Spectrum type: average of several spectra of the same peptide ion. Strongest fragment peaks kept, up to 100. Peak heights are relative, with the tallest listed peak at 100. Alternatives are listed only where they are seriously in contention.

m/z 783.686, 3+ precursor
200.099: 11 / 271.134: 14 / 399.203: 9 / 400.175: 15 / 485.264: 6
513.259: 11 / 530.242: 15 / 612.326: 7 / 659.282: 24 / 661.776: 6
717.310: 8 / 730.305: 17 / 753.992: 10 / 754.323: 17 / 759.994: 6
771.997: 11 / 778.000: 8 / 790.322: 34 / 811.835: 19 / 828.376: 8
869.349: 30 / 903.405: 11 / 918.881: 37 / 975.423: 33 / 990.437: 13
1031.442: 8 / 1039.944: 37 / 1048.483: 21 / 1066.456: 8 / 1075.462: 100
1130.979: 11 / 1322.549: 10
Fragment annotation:
200.099 → b2
271.134 → b3
399.203 → y3
400.175 → b4
485.264 → a5
513.259 → b5
530.242 → y4
612.326 → b6
659.282 → y5
661.776 → y12++
717.310 → y19+++
730.305 → y13++
759.994 → y20+++
778.000 → prec-NH3+++
790.322 → y6
811.835 → y14++
869.349 → y15++
903.405 → y7
918.881 → y16++
975.423 → y17++
990.437 → y8
1039.944 → y18++
1075.462 → y19++
1130.979 → y20-NH3++
1322.549 → y12
Best hit: AQAELVDYHGSGMSIMEMSHR
Est. probability: 0.99
Molecular formula: C97H153N29O33S3
Calculated mass: 2348.0348 Da
Explained intensity: 85%
Cleavages seen: 15 of 20
Residues the ladder does not order: G10-M13, S19-R21

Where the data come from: The sample was prepared from Zea mays. Fragmentation used: CID.